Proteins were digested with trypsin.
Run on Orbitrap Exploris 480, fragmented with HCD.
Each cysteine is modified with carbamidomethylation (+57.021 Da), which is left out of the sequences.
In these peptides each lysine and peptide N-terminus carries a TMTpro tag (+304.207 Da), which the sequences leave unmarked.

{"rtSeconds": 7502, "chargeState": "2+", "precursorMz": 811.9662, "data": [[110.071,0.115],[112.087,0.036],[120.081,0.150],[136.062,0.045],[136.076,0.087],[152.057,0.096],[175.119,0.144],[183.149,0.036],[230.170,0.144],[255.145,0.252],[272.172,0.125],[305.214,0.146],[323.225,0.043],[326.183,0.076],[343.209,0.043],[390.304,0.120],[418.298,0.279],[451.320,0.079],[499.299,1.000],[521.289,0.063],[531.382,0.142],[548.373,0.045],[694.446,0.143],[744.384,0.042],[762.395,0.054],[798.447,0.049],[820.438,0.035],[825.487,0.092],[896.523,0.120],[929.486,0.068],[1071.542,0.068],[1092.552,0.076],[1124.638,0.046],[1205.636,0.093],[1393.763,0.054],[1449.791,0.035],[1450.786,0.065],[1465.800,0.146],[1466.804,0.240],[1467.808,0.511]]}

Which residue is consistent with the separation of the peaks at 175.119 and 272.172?
Between the peaks lies a gap of 97.053, matching proline (P), for which the residue mass is 97.053.

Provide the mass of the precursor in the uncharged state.
1621.918 Da. Working: subtract the proton mass 1.00728 from the m/z, then multiply by 2.

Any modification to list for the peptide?
No.

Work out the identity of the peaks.
y1 = 175.119, y2 = 272.172, y3 = 343.209, y5 = 499.299, y8 = 798.447, y9 = 929.486, y10 = 1092.552, y11 = 1205.636, b1 = 418.298, b2 = 531.382, b3 = 694.446, b4 = 825.487, b5 = 896.523, b7 = 1124.638, y2-NH3 = 255.145, y3-NH3 = 326.183, a1 = 390.304, imm R-NH3 = 112.087, imm Y = 136.076, tag ion = 305.214

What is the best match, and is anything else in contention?
1) LLYMAIDGVAPR | confident

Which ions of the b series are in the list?
b1, b2, b3, b4, b5 and b7.